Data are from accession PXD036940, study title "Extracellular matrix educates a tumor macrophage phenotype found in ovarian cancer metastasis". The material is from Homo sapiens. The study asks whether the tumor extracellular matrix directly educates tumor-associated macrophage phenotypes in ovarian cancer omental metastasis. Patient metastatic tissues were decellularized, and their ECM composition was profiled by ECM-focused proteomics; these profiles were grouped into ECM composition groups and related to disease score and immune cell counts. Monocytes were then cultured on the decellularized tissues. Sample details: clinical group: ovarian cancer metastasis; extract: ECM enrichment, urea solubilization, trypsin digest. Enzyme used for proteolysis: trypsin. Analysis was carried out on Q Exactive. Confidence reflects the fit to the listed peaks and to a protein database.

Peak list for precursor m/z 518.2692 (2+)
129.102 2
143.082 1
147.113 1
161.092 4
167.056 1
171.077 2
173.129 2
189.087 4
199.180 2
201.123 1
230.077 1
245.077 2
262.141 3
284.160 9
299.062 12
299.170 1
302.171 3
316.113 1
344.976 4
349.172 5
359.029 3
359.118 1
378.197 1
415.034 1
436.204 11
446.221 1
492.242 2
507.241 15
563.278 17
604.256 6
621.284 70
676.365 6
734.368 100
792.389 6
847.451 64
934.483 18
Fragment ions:
- y1-H2O, 129.10
- y1, 147.11
- a2, 161.09
- b2-H2O, 171.08
- SL-CO internal, 173.13
- b2, 189.09
- SL internal, 201.12
- y2, 262.14
- b3-H2O, 284.16
- LNA internal, 299.17
- b3, 302.17
- y3, 349.17
- y4, 436.20
- y5, 507.24
- y6-NH3, 604.26
- y6, 621.28
- y7, 734.37
- y8, 847.45
- y9, 934.48
Best hit: TSLLNASSDK
Est. probability: 99%
Molecular formula: C42H74N12O18 | Theoretical neutral mass: 1034.5244 Da | Matched intensity: 83% | Bond coverage: 9 of 9 | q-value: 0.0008 | Source protein: Myosin-11 (MYH11, P35749) | Protein positions: 604-613 | Measured neutral mass: 1034.524 Da | Cleavage: one end was not made by the enzyme | Order taken from the database: none